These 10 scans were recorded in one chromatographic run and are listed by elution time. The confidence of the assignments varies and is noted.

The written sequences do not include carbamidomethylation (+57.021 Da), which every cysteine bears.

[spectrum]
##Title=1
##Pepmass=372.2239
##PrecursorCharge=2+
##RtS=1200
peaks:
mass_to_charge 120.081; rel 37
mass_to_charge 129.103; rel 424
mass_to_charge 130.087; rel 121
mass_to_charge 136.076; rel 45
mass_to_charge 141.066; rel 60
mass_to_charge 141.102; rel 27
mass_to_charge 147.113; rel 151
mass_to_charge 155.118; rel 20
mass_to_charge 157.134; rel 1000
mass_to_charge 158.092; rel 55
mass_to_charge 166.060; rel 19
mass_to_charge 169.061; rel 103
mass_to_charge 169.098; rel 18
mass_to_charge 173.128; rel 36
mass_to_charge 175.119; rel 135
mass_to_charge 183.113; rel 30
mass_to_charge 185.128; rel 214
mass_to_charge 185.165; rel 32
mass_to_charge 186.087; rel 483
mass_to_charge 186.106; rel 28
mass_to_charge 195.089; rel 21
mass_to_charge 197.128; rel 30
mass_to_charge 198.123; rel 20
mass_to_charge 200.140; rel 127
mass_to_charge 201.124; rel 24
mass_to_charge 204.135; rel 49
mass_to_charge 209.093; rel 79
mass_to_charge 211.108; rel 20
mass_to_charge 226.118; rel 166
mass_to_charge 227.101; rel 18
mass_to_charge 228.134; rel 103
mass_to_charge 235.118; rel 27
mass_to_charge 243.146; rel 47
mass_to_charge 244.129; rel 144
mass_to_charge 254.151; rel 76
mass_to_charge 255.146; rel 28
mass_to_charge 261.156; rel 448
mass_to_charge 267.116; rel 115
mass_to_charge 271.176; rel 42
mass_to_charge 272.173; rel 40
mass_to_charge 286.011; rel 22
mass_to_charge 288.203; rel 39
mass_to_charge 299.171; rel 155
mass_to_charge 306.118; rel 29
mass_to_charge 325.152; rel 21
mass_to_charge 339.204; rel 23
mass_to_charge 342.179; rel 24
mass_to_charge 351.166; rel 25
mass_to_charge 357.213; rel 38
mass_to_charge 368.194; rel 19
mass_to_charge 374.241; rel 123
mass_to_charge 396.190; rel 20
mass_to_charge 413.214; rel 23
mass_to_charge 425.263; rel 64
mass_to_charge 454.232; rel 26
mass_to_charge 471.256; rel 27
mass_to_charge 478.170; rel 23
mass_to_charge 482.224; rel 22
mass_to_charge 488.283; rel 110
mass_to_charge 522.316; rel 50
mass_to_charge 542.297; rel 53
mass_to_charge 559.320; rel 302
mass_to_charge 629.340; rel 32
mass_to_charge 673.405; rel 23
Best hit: ALANINK
Confidence: 90%
PTMs: none; Error: -0.7 ppm
Peaks accounted for: 129.103 y1-H2O, 130.087 y1-NH3, 147.113 y1, 157.134 a2, 158.092 internal AN-CO, 185.128 b2, 186.087 internal AN, 200.140 internal NI-CO, 228.134 internal NI, 243.146 y2-H2O, 244.129 y2-NH3, 261.156 y2, 299.171 internal LAN, 342.179 internal NIN, 357.213 y3-NH3, 374.241 y3, 413.214 internal ANIN, 471.256 y4-NH3, 488.283 y4, 542.297 y5-NH3, 559.320 y5

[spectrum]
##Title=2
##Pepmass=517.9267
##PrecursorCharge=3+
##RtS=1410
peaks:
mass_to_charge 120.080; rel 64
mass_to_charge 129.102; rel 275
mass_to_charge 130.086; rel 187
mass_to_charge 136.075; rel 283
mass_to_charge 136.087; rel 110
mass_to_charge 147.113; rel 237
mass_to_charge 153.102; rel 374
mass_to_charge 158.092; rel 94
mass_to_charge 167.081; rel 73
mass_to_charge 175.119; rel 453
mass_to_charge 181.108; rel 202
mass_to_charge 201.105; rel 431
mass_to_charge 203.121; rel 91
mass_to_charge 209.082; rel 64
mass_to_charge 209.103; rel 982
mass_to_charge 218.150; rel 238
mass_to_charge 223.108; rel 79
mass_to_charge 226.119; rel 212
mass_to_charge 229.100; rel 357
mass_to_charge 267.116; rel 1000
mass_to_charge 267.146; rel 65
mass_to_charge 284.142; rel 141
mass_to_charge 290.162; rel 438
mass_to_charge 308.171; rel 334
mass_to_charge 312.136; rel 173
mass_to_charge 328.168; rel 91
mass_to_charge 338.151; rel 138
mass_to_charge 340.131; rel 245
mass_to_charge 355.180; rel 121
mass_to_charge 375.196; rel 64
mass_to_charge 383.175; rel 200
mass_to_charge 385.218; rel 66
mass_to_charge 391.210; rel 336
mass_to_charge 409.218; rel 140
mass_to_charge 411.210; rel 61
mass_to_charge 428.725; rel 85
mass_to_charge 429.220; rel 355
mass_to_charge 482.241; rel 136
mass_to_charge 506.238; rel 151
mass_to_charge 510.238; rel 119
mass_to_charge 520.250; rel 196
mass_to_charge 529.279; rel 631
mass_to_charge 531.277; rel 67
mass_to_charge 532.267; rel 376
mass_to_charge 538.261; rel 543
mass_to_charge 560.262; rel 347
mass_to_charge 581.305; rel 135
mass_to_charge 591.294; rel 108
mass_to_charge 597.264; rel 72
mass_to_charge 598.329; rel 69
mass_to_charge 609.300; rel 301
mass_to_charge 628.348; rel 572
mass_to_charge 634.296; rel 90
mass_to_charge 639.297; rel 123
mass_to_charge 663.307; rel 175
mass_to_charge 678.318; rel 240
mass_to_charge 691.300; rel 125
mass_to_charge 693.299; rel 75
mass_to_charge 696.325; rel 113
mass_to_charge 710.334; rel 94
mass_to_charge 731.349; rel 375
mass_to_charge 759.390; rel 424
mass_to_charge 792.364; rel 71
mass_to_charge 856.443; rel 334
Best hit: not identified
Some peaks fit a peptide that may have been co-isolated: RTGNMMQPQMAER (3+, m/z 517.24): 175.119 y1, 375.196 y3, 429.220 b4, 506.238 y4, 560.262 b5, 634.296 y5, 691.300 b6, 731.349 y6

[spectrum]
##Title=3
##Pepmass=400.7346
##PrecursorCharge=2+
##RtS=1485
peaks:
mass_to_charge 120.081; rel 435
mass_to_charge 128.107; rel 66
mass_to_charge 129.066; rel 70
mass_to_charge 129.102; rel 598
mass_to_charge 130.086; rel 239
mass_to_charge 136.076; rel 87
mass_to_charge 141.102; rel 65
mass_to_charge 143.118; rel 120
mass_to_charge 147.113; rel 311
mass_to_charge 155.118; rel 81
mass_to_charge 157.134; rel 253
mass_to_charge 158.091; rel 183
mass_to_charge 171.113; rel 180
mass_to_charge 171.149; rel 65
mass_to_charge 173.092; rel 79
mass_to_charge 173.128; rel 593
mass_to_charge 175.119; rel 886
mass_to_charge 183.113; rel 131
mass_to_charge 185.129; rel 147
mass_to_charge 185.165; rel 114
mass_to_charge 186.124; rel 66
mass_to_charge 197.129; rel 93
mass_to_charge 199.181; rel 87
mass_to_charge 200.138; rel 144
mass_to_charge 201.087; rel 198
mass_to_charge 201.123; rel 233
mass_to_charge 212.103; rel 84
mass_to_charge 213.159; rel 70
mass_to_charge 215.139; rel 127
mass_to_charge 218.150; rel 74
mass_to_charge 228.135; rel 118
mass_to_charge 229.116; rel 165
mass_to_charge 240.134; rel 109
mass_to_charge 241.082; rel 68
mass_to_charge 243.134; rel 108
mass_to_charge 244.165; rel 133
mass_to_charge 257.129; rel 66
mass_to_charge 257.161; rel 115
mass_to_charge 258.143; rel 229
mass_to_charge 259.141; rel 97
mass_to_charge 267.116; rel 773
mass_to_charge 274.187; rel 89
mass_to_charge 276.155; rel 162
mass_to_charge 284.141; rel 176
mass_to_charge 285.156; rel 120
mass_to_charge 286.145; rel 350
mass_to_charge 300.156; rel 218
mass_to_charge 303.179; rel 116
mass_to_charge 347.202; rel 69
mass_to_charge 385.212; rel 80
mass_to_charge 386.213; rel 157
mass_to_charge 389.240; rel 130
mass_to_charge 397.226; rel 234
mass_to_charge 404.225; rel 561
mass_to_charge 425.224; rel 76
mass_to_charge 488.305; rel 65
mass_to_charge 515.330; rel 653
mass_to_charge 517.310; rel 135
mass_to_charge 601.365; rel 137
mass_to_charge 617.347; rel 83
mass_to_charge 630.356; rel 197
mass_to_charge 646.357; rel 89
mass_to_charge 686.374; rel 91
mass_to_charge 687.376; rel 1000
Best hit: EVGVLAGR
Confidence: 20%
Other contenders: GLDLQVR (20%)
Peaks accounted for (top candidate): 158.091 y1-NH3, 175.119 y1, 201.123 a2, 229.116 b2, 258.143 a3, 286.145 b3, 303.179 y3, 385.212 b4, 515.330 y5

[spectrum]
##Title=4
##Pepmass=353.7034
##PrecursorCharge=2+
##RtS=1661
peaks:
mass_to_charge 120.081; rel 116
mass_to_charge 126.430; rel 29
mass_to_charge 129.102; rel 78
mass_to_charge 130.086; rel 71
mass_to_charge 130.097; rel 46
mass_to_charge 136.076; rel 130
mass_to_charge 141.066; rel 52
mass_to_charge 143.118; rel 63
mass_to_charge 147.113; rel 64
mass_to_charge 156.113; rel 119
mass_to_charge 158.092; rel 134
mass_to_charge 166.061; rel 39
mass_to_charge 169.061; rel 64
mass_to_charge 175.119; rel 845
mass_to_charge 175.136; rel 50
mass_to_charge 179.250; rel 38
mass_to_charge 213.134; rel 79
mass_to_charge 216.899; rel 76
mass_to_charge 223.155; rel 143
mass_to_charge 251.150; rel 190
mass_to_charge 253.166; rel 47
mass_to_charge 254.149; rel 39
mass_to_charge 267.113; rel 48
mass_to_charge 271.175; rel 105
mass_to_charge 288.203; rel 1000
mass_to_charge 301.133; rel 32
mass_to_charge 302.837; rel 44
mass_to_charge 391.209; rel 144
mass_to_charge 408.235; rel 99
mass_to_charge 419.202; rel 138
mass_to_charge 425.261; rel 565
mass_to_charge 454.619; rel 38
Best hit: unassigned

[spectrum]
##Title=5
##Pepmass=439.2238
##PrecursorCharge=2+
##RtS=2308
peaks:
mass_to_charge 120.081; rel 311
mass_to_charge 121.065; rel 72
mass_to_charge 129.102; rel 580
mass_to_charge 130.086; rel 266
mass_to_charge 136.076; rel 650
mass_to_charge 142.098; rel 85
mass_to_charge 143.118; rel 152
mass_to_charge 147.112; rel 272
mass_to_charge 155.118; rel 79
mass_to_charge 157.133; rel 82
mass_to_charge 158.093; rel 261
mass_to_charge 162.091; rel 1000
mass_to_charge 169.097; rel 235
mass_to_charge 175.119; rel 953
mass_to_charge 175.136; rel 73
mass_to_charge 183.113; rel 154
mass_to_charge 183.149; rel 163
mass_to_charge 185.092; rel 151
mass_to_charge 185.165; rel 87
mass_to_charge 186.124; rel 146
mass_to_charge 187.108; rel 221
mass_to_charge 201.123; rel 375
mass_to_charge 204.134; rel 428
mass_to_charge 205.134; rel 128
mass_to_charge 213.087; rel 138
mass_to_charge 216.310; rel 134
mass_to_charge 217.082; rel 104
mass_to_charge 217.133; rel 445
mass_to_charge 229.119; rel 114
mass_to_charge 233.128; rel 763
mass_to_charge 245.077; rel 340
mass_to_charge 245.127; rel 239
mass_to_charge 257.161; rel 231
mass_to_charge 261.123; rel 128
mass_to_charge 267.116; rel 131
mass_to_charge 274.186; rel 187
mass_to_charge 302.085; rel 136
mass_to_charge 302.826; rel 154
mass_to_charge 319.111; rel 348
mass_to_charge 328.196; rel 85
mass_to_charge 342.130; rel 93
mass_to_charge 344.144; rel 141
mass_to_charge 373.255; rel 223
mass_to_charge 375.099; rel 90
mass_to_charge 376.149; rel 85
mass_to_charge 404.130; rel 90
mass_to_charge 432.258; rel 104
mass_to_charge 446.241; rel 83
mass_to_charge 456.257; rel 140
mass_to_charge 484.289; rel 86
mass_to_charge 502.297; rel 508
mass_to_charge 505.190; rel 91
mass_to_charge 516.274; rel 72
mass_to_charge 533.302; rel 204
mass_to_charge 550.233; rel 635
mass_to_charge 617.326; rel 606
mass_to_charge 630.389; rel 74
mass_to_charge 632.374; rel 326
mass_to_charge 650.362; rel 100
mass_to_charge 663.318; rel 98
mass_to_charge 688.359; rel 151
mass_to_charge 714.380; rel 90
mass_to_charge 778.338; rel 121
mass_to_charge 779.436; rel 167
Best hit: unknown

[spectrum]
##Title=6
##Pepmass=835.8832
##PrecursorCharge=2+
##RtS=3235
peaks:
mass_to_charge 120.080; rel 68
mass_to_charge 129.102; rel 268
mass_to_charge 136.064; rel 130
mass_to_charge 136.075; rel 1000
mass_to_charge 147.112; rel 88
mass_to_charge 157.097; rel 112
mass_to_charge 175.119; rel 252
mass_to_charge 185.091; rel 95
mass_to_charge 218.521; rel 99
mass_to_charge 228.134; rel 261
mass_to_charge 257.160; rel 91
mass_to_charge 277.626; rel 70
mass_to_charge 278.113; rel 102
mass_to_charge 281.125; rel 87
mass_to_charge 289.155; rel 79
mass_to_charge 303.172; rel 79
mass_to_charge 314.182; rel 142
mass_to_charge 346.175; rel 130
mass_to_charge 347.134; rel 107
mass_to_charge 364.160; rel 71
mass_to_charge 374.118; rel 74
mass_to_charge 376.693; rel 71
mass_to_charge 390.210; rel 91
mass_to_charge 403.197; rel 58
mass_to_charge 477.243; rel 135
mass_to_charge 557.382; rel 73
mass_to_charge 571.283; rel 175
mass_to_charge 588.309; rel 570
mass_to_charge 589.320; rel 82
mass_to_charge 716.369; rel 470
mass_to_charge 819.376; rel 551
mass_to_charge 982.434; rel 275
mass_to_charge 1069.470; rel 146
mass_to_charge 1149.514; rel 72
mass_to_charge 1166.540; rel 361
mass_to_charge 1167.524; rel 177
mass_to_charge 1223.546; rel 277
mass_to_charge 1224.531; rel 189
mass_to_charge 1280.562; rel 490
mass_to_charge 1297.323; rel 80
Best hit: no reliable match

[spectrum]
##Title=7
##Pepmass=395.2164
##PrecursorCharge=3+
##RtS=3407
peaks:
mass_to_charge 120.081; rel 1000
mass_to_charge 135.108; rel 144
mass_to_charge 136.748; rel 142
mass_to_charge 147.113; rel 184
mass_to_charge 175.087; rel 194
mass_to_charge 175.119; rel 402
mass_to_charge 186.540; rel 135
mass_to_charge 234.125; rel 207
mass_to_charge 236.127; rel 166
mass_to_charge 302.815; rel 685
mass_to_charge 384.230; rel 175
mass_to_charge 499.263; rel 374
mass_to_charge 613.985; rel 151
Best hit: RGGLDINPWR
Confidence: 80%
Peaks accounted for: 175.119 y1, 384.230 b4, 499.263 b5

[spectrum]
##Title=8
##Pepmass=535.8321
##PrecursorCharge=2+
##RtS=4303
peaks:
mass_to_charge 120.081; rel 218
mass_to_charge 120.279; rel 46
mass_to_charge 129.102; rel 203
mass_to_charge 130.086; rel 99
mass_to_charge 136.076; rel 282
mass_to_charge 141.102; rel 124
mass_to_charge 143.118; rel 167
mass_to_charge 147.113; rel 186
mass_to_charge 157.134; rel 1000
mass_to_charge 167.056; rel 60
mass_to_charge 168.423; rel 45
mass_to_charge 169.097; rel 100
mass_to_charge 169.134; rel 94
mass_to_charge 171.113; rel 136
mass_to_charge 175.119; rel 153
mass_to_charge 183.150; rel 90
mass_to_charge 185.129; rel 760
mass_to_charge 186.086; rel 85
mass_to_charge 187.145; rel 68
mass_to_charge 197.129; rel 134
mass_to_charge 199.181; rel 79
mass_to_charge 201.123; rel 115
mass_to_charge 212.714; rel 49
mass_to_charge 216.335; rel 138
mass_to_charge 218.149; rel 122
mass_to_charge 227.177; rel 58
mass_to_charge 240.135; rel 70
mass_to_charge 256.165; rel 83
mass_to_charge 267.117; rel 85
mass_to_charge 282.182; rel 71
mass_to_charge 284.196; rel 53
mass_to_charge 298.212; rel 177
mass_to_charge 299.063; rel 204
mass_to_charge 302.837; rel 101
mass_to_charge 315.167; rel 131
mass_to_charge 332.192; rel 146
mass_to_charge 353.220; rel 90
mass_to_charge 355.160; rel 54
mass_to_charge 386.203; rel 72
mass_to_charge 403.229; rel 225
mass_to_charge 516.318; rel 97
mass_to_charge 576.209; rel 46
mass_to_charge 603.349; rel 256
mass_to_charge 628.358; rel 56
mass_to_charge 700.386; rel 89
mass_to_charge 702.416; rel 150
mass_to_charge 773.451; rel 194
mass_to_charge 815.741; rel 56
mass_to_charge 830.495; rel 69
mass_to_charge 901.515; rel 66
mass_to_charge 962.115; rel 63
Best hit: ALLKAENLAK
Confidence: 55%
Peaks accounted for: 129.102 y1-H2O, 130.086 y1-NH3, 147.113 y1, 157.134 a2, 185.129 b2, 201.123 y2-NH3, 218.149 y2, 298.212 b3, 773.451 y7

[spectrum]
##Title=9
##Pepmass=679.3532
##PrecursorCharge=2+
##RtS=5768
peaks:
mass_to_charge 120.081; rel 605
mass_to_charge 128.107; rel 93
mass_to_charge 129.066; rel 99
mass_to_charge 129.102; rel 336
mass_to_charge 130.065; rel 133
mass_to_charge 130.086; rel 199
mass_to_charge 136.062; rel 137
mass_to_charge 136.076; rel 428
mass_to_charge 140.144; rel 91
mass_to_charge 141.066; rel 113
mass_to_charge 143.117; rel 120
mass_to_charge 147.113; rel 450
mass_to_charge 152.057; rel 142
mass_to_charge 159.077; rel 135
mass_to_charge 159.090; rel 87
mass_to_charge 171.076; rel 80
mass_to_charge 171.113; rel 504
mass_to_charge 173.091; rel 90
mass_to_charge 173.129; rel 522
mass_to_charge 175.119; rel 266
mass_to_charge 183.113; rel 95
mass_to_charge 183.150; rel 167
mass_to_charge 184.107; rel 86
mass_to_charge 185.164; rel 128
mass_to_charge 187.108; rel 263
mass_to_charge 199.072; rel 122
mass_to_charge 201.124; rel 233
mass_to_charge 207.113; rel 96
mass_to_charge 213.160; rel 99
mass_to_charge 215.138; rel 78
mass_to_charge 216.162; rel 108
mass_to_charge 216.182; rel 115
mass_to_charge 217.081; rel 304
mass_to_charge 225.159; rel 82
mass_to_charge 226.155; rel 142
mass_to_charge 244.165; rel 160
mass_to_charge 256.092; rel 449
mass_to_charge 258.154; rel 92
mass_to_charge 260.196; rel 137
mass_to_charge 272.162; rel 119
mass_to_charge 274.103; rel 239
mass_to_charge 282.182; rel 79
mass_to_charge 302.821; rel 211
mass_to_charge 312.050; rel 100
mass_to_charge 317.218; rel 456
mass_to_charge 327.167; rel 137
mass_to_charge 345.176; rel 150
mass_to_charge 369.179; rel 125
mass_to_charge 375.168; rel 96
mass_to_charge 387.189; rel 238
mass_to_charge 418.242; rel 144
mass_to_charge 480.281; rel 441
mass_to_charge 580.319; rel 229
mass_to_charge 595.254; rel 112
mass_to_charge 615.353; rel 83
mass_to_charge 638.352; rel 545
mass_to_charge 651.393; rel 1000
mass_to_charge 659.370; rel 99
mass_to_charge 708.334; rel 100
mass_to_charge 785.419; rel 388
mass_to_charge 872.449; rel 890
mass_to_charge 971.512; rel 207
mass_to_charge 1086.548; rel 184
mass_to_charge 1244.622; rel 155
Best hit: not identified

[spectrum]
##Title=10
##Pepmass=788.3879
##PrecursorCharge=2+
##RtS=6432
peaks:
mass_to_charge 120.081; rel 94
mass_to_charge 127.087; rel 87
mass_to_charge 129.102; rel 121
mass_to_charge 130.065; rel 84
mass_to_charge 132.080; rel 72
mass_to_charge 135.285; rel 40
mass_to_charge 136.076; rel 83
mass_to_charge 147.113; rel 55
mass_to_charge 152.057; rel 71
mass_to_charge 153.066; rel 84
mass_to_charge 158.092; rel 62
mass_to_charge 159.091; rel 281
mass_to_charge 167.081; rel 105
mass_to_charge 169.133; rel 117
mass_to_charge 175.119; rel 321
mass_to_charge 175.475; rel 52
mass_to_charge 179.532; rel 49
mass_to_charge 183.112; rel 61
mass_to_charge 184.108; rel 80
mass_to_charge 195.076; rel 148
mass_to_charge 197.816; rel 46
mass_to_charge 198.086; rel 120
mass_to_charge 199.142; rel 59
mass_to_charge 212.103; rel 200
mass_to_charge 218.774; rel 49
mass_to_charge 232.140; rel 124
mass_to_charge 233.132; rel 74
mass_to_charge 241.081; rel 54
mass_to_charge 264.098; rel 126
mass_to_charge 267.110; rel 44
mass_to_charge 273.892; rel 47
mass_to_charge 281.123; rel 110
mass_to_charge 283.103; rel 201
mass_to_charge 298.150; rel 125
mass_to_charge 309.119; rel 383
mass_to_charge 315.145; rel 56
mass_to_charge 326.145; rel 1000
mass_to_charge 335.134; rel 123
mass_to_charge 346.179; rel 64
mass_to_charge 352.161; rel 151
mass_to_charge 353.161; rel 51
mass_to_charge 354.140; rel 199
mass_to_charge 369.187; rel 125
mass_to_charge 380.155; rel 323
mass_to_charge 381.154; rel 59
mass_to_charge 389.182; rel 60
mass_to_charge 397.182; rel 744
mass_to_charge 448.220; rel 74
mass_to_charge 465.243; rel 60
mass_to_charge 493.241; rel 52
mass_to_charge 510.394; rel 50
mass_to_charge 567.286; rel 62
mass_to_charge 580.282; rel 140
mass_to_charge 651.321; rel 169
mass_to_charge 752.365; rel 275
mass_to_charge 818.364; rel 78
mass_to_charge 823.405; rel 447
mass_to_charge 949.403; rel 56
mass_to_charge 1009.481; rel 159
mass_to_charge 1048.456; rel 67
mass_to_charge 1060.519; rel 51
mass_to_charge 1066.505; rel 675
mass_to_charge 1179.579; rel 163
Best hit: unknown

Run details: The study's record names Candida albicans and Proteus mirabilis HI4320. Protease used: trypsin. MS/MS acquired on Q Exactive HF.